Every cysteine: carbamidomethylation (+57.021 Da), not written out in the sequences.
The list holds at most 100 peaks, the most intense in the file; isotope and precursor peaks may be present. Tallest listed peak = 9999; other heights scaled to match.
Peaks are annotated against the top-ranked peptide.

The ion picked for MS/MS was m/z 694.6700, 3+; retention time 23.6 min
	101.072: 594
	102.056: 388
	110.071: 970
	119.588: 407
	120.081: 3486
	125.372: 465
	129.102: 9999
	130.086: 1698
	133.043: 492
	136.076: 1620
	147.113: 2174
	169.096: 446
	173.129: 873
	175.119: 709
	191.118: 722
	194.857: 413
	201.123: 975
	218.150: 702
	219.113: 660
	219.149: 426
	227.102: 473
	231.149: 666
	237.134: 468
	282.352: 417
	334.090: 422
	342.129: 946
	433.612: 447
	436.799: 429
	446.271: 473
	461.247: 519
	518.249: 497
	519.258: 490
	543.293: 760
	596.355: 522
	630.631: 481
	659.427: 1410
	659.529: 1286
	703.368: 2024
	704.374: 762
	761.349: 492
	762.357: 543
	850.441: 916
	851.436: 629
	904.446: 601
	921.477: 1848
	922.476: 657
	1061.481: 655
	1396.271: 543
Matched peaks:
147.113	y1 +K
218.150	y2 +A
518.249	y5 +GEN
703.368	y7 +GK
850.441	y8 +F
921.477	y9 +A
461.247	y9++
761.349	y14++
446.271	b4
129.102	y1-H2O
130.086	y1-NH3
201.123	y2-NH3
904.446	y9-NH3
543.293	b5-H2O
342.129	int. N(deam)PE
102.056	immonium E
120.081	immonium F
133.043	immonium C(cam)
704.374	y7 13C
851.436	y8 13C
922.476	y9 13C
Rank 1: KVFAN(deam)PEDCVAFGKGENAK
ID confidence: 75%
Competing matches: KVFANPEDCVAFGKGENAK isolated at M+1 (15%)
Precursor neutral mass: 2080.988 Da

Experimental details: The material is from Homo sapiens. Sample conditions: material: breast tissue section, tumor-distant; clinical group: breast adenocarcinoma; method: label-free LC-MS/MS, Q Exactive. Proteins were cut into peptides with trypsin. Peptides were fragmented with HCD.